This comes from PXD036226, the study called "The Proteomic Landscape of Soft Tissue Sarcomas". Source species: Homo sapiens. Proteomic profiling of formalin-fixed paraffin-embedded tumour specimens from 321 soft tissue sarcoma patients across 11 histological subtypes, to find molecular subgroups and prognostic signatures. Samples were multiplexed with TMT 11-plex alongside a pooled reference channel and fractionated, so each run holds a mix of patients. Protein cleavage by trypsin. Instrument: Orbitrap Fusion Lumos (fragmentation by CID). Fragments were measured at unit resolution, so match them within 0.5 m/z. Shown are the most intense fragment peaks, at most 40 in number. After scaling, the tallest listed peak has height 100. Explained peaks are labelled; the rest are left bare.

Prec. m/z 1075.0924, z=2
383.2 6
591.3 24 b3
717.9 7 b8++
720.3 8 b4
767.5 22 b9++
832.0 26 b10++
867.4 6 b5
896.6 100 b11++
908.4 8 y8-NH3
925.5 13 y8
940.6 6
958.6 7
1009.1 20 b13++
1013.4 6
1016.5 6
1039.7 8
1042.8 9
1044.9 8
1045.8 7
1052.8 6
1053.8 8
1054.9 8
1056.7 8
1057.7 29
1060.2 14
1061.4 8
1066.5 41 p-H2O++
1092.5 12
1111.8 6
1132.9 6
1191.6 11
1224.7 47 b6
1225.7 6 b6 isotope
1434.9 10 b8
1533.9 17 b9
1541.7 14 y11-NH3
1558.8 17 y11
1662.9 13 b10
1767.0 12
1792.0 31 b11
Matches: {"(tmt)-VFDEFK(tmt)PLVEEPQN": "99%"}
Mods: a TMT 6/10/11-plex tag on the N-terminus and a TMT 6/10/11-plex tag on K6
Molecular formula: C94[13C]8H155N19[15N]2O29
Error: +9.0 ppm
Matched intensity: 69%
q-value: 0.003
Source protein: Albumin (ALB, P02768)
Species: Homo sapiens
Precursor neutral mass: 2148.170 Da
Specificity: one end was not made by the enzyme